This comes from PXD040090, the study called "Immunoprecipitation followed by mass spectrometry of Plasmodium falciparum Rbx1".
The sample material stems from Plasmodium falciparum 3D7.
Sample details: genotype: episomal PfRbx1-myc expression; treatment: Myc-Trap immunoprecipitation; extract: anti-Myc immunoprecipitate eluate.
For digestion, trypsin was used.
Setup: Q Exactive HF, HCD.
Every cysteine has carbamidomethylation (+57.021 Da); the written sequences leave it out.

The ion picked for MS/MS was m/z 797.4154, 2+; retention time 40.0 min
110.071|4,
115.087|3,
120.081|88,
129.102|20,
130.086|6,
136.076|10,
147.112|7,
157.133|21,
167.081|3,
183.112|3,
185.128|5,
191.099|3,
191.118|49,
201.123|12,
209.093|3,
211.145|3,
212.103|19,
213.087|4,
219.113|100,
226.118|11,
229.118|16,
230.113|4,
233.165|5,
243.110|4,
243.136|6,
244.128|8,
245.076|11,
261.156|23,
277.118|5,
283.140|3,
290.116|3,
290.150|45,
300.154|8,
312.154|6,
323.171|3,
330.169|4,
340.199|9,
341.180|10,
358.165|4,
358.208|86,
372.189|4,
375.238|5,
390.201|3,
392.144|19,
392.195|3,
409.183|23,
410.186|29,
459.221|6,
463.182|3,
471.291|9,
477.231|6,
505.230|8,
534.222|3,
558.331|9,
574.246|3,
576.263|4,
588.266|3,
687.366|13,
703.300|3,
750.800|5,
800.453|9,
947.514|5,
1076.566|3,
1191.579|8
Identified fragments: 120.08: immonium F; 129.10: y1-H2O; 130.09: y1-NH3; 147.11: y1; 157.13: internal AI-CO; 183.11: internal SL-H2O; 185.13: internal AI; 191.12: a2; 201.12: internal SL; 211.15: internal LP; 212.10: internal PN; 219.11: b2; 229.12: internal ID; 244.13: y2-NH3; 245.08: internal DE; 261.16: y2; 277.12: internal EF; 290.15: b3; 300.15: internal AID; 312.15: internal IES-H2O; 330.17: internal IES; 340.20: y3-H2O; 341.18: y3-NH3; 358.21: y3; 372.19: internal EFI-H2O; 390.20: internal EFI; 392.14: internal DEF; 471.29: y4; 477.23: internal FIES; 505.23: internal IDEF; 558.33: y5; 687.37: y6; 800.45: y7; 947.51: y8; 1076.57: y9; 1191.58: y10
Top hit: FAAIDEFIESLPNK, 0.99
PTMs: none
Chemical formula: C74H112N16O23
Share of listed intensity explained: 80%
Bond coverage: 12 of 13
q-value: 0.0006
Precursor neutral mass: 1592.816 Da
Stretches of unproven order: F1-A2